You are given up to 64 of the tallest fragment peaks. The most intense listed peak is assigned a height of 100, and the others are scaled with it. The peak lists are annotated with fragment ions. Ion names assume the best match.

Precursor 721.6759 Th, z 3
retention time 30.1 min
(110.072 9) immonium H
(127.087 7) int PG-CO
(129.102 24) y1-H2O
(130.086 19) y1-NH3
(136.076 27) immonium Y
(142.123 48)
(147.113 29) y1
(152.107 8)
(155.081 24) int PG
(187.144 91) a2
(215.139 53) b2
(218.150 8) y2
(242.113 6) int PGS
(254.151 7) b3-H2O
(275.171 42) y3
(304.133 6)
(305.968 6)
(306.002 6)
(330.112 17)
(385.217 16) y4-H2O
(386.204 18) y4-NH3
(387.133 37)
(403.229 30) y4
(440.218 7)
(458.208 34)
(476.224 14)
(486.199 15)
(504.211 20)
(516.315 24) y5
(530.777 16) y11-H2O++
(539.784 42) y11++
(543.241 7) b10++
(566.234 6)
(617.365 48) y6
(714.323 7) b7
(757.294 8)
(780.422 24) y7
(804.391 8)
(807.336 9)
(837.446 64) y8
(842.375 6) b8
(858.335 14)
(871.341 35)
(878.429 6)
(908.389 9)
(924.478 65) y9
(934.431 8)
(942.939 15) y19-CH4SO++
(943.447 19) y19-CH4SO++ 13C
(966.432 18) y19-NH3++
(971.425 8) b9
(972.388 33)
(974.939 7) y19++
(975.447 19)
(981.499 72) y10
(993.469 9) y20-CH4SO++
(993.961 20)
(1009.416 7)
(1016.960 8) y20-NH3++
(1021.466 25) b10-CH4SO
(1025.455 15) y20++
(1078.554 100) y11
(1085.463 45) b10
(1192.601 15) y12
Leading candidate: ITGM(ox)TGHQENPGSGYTLQGAK
How sure: 0.99
PTMs: oxidation on M4; Elemental formula: C90H143N27O33S; Monoisotopic mass: 2162.0062 Da; Error: -0.2 ppm; Matched intensity: 73%; Bond coverage: 16 of 20; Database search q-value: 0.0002; Source protein: Indolepyruvate oxidoreductase subunit IorA (iorA, Q181W5); Precursor neutral mass: 2162.006 Da

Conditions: Biological source: Clostridioides difficile 630. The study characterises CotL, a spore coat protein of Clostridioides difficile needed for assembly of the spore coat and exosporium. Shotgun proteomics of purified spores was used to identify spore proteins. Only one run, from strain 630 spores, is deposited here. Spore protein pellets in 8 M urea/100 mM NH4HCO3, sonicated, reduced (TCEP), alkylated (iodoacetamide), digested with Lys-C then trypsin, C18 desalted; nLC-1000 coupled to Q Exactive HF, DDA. Sample details: strain: 630; material: spores; extract: total spore proteins, urea 8 M. Digestion enzyme: trypsin. Spectra were acquired by HCD fragmentation; the instrument was Q Exactive HF.